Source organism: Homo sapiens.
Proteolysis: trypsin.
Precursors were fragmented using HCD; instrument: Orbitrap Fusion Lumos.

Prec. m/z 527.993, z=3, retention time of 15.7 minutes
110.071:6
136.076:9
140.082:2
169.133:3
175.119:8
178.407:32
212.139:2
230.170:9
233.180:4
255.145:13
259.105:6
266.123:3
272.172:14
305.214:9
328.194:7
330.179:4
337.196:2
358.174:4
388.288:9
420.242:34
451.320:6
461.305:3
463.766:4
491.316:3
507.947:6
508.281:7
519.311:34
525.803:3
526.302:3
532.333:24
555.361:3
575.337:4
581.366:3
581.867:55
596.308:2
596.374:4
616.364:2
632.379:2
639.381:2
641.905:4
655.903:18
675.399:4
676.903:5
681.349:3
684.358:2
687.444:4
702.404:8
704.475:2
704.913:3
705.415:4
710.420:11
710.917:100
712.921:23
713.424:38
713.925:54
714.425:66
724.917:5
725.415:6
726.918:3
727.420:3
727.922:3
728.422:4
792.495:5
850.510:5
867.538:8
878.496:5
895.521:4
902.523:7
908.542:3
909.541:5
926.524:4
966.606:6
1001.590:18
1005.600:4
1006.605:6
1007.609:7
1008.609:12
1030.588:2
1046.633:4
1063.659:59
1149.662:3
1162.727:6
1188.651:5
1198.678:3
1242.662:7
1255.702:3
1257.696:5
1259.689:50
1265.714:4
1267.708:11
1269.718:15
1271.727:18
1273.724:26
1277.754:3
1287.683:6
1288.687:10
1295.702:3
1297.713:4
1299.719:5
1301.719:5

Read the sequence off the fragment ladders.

The 3+ precursor at m/z 527.993 corresponds to a neutral mass of 1580.957 Da.

y ladder, read from the C-terminal end, beginning with water plus a proton (19.018):
y1 175.119: +156.101 = R
y2 272.172: +97.053 = P
y3 704.475: +432.303 = K(+304.21)
y4 867.538: +163.063 = Y
y5 966.606: +99.068 = V
y6 1063.659: +97.053 = P
y7 1162.727: +99.068 = V
Delta mass, final y ion to intact peptide (MH+): 419.24 = D with the terminal +304.21

Stepping through the b ions from the N-terminus, beginning from a proton (1.007):
b1 420.242: +419.235 = D with the terminal +304.21
b2 519.311: +99.069 = V
b3 616.364: +97.053 = P
b5 878.496: +262.132 = a gap consistent with V + Y
From the end of the b ladder to the whole peptide (MH+, less water): 685.46 = an open gap

Peptide: [TMTpro]-DVPVYK[TMTpro]PR | calculated mass: 1580.954 Da.

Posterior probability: 99%
Identified fragments: 175.119 (y1 +R), 272.172 (y2 +P), 704.475 (y3 +K[TMTpro]), 867.538 (y4 +Y), 966.606 (y5 +V), 1063.659 (y6 +P), 532.333 (y6++), 1162.727 (y7 +V), 581.867 (y7++), 420.242 (b1 +[TMTpro]-D), 519.311 (b2 +V), 616.364 (b3 +P), 878.496 (b5 +VY), 655.903 (b6++ +K[TMTpro]), 255.145 (y2-NH3), 687.444 (y3-NH3), 850.510 (y4-NH3), 1046.633 (y6-NH3), 491.316 (a2), 792.495 (int PVYK[TMTpro]), 136.076 (immonium Y), 305.214 (intact tag)